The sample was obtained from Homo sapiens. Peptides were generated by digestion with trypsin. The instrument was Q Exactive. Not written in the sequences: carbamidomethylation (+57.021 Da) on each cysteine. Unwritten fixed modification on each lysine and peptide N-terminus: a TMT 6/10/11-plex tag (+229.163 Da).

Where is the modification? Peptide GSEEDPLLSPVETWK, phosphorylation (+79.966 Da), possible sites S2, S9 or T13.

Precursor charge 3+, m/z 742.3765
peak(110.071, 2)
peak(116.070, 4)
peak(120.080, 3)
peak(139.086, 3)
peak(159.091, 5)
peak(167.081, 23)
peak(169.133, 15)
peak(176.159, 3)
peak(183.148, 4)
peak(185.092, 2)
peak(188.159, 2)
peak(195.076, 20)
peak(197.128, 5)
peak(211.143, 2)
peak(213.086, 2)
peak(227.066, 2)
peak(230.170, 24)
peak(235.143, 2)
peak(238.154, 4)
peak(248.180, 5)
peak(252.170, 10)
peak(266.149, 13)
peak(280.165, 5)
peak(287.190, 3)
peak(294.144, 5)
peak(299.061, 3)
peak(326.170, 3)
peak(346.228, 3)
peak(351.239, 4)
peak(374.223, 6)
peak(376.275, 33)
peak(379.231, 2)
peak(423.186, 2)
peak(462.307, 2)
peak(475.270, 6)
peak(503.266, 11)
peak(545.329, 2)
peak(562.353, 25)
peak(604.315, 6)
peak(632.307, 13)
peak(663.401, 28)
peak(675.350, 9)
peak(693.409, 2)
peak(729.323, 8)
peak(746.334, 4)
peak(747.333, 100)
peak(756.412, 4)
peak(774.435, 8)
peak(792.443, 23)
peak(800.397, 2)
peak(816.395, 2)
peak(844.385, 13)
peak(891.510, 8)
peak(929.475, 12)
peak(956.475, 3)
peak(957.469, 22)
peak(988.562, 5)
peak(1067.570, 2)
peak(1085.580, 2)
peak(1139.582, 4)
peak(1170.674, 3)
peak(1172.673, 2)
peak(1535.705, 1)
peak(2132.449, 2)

It is on S9, making the peptide GSEEDPLLS[Phospho]PVETWK. It is S9, and not T13, that fits y3 at 663.401, y4 at 792.443 and y5 at 891.510. The ions b4 at 632.307, b5 at 747.333 and b7 at 957.469 fit S9 and not S2.

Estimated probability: 99%
Ion assignments: 747.333 is b5 | 376.275 is y1 | 663.401 is y3 | 562.353 is y2 | 230.170 is whole tag | 792.443 is y4 | 957.469 is b7 | 169.133 is int PV-CO | 632.307 is b4 | 844.385 is b6 | 929.475 is a7 | 503.266 is b3 | 891.510 is y5 | 774.435 is y4-H2O | 729.323 is b5-H2O | 604.315 is a4 | 475.270 is a3 | 374.223 is b2 | 159.091 is imm W | 197.128 is int PV | 988.562 is y6 | 1139.582 is b9-H3PO4 | 183.148 is int PL-CO | 287.190 is b1 | 346.228 is a2 | 326.170 is int DPL | 1170.674 is y8-H3PO4 | 213.086 is int DP | 211.143 is int PL | 185.092 is int DP-CO | 545.329 is y2-NH3 | 816.395 is a6